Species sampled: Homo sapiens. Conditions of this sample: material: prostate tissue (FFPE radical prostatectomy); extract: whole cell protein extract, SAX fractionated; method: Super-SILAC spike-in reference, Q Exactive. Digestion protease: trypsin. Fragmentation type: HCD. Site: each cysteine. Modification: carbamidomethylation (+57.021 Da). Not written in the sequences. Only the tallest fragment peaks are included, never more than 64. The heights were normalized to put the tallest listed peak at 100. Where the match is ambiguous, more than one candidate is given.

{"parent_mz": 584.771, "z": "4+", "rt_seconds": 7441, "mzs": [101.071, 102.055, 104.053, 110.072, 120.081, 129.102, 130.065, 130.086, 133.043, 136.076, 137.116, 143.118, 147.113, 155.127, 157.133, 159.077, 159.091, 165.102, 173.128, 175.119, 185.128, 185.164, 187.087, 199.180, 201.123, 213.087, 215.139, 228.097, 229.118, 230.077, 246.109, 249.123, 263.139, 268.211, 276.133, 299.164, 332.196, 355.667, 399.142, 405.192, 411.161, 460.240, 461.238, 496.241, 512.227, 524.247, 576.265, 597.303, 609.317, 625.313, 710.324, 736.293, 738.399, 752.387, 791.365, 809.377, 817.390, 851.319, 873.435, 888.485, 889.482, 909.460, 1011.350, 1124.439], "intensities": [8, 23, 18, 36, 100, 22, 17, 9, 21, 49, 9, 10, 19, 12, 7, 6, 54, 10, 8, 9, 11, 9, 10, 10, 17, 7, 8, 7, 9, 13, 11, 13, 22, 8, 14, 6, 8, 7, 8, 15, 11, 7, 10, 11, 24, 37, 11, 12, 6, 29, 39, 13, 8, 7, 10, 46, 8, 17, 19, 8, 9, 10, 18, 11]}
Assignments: Imm-W at 159.091, y7 at 809.377, b6 at 710.324, b5 at 524.247, Imm-H at 110.072, Imm-E at 102.055, y1-H2O at 129.102, y1 at 147.113, Imm-M at 104.053, y7²⁺ at 405.192, y5 at 597.303, int. SSA at 246.109, b4 at 411.161, y7-H2O at 791.365, y1-NH3 at 130.086, int. SSA-H2O at 228.097, y4 at 460.240, b6²⁺ at 355.667
Peptide candidates: {"HGTDLWIDNMSSAVPN(+0.98)HSPEK": "90%"}
Modifications: deamidation on N16
Calculated mass: 2335.0539 Da
Source protein: ADP-ribosylation factor GTPase-activating protein 2 (ARFGAP2, Q8N6H7)
Residues: 129-149
Neutral mass: 2335.055 Da